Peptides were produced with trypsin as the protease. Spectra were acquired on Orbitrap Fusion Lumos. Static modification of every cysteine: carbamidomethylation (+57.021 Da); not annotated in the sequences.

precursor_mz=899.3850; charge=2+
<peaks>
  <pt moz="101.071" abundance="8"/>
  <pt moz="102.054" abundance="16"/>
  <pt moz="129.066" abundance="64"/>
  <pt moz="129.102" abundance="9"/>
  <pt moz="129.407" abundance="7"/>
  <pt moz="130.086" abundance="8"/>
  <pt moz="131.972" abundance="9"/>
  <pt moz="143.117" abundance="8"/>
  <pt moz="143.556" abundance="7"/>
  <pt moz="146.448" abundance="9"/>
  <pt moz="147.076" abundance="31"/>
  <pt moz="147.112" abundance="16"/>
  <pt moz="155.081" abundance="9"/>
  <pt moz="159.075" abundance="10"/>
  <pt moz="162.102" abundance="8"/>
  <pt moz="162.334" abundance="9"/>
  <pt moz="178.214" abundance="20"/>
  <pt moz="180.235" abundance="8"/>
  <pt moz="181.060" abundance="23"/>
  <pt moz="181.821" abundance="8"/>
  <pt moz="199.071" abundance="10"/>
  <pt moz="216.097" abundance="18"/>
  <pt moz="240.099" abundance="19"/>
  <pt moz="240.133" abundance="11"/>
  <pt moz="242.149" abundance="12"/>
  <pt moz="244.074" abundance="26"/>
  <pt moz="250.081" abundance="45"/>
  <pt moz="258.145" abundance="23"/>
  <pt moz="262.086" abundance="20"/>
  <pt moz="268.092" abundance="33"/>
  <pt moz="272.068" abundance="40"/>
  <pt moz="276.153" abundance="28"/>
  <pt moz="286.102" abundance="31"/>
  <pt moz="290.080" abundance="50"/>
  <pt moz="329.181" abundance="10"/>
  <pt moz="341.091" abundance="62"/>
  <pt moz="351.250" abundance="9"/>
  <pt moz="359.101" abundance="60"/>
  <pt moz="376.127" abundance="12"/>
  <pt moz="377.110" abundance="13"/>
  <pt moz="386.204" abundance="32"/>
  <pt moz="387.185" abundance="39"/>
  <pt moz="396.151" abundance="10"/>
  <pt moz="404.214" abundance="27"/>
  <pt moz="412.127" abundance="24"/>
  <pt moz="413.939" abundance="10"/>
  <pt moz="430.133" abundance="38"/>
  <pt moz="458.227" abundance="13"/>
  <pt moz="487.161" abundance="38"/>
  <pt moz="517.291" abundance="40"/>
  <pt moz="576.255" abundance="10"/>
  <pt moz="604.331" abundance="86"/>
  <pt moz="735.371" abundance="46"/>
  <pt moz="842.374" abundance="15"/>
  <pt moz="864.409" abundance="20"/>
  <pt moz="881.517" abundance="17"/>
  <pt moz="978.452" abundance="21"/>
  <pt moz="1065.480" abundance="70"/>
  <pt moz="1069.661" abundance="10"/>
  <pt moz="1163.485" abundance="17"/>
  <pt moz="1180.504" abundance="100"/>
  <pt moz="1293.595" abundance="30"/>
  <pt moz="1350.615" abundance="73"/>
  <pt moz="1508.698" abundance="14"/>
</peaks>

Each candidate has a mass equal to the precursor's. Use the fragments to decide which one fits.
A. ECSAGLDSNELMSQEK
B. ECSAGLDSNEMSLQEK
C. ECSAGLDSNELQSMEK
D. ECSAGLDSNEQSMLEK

B

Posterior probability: 99%
Fragment annotation:
147.112	y1
276.153	y2
404.214	y3
517.291	y4
604.331	y5
735.371	y6
864.409	y7
978.452	y8
1065.480	y9
1180.504	y10
1293.595	y11
1350.615	y12
1508.698	y14
290.080	b2
377.110	b3
129.102	y1-H2O
130.086	y1-NH3
258.145	y2-H2O
386.204	y3-H2O
387.185	y3-NH3
1163.485	y10-NH3
272.068	b2-H2O
359.101	b3-H2O
430.133	b4-H2O
487.161	b5-H2O
102.054	a1
262.086	a2
129.066	AG internal
159.075	SA internal
216.097	SAG internal
242.149	LQ internal
329.181	SLQ internal
376.127	CSAG internal
101.071	immonium Q